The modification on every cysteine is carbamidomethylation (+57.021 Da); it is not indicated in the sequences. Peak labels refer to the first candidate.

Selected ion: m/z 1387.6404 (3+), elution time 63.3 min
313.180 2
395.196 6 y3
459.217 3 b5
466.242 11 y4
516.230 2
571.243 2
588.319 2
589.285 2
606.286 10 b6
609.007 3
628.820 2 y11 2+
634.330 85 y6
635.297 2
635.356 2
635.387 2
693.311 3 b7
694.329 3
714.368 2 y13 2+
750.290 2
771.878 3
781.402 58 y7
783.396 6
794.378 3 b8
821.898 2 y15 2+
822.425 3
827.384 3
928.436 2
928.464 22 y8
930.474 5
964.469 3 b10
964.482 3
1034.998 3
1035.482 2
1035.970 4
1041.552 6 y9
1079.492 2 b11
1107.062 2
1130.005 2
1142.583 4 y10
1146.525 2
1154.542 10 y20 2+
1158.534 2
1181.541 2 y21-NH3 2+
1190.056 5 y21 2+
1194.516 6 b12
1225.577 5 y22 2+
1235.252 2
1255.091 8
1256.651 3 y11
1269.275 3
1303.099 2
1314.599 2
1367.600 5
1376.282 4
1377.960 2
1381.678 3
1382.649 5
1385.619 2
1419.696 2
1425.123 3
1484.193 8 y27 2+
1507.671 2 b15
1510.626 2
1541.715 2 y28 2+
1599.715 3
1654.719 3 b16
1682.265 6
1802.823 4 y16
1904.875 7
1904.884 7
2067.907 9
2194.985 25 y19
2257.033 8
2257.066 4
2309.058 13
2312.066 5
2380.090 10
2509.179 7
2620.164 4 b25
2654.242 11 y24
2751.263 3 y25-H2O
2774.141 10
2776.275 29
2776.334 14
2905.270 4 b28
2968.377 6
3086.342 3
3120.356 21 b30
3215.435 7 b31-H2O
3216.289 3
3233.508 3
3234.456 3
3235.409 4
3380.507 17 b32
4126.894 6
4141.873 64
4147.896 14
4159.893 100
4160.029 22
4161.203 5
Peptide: SNVGTFSTGLDDPTN[+0.9840]FGAALQYTCTNNGNTLFFPAAGYR, probability 90%
Modifications: deamidation on N15; Formula: C183H266N48O62S; Error: +3.3 ppm; Explained intensity: 44%; Backbone bonds with an ion: 25 of 38; Protein match: Fibrobacter succinogenes major paralogous domain-containing protein (D1632_03365, A0A3M7LE72); Protein positions: 357-395; Residues the ladder does not order: S1-T5, G9-L10, P13-N15, Q21-T23, N27-G28, P34-A35, G37-R39

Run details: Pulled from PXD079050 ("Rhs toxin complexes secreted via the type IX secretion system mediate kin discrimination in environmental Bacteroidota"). Sample from Chryseobacterium nematophagum. The sample was digested using trypsin. Instrument = timsTOF HT.